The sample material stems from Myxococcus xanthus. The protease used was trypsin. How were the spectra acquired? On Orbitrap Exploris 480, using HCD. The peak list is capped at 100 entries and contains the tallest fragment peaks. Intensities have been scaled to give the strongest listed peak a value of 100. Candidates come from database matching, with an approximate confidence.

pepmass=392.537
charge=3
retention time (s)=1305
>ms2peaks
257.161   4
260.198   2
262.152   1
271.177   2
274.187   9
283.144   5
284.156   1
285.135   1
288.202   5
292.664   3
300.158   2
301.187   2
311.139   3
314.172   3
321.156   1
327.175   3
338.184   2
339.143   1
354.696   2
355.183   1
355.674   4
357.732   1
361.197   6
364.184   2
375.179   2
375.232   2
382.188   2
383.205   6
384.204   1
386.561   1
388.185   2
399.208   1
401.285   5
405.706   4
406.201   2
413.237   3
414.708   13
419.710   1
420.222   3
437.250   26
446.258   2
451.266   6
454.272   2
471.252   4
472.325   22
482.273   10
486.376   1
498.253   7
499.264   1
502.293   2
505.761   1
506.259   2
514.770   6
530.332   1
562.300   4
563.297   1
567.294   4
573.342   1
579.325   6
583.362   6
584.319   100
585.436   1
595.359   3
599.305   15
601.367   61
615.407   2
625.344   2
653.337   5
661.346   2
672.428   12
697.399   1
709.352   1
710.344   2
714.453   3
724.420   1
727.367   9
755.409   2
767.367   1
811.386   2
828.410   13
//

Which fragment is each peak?
* 300.158 = y4^2+
* 355.183 = y5-H2O^2+
* 355.674 = y5-NH3^2+
* 361.197 = y2
* 364.184 = y5^2+
* 399.208 = b7-H2O^2+
* 405.706 = y6-H2O^2+
* 406.201 = y6-NH3^2+
* 414.708 = y6^2+
* 471.252 = y7^2+
* 498.253 = y3
* 505.761 = y8-H2O^2+
* 506.259 = y8-NH3^2+
* 514.770 = y8^2+
* 599.305 = y4
* 709.352 = y5-H2O
* 710.344 = y5-NH3
* 727.367 = y5
* 811.386 = y6-NH3
* 828.410 = y6

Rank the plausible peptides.
FSLTQTHWR
How sure: 0.99
Alternatives: none
Apparently also in the isolation window: RPEVLQLYR, 3+, precursor 391.90. Ions: y2 338.184, b3 383.205, y3 451.266, b4 482.273, y4 579.325, b5 595.359